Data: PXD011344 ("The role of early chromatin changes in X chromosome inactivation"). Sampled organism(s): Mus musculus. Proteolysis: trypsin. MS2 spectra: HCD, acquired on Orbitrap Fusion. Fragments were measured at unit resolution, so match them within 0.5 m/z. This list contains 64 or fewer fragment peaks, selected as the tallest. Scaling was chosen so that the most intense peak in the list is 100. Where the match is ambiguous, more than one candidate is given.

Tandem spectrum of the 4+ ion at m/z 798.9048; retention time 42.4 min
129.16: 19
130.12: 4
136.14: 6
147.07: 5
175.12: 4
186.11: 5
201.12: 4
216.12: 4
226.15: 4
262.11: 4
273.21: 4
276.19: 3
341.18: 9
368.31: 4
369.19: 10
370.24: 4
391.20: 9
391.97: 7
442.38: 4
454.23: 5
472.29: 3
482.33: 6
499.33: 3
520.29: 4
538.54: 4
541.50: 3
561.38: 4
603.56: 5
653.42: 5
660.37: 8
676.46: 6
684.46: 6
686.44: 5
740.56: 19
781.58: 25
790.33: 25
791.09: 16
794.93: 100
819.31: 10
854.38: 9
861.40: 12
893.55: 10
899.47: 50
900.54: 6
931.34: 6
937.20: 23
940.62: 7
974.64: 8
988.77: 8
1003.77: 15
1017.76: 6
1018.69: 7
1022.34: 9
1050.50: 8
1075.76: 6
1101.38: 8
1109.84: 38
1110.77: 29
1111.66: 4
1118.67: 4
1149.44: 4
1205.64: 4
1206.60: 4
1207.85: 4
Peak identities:
m/z 147.07: y1+ +K
m/z 561.38: y6+
m/z 660.37: y7+ +V
m/z 974.64: y10+ +DKA
m/z 1118.67: y12+ +SG
m/z 1205.64: y13+ +S
m/z 854.38: y18++
m/z 940.62: y20++ +TA
m/z 1017.76: y22++ +GP
m/z 1109.84: y24++ +PS
m/z 1022.34: y32+++
m/z 186.11: b2+ +QG
m/z 273.21: b3+ +S
m/z 499.33: b5+ +LI
m/z 129.16: y1-H2O+
m/z 201.12: y2-NH3+
m/z 369.19: b4-NH3+
m/z 482.33: b5-NH3+
m/z 819.31: y17++ or a8+
Rank 1: QGSLINSFKPSGPTAASCQLSSGDKAVGQGTAK, highly likely
Modified residues: none; Calculated mass: 3191.5881 Da; Error: +0.6 ppm; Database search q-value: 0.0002; Species: Mus musculus; Observed mass: 3191.590 Da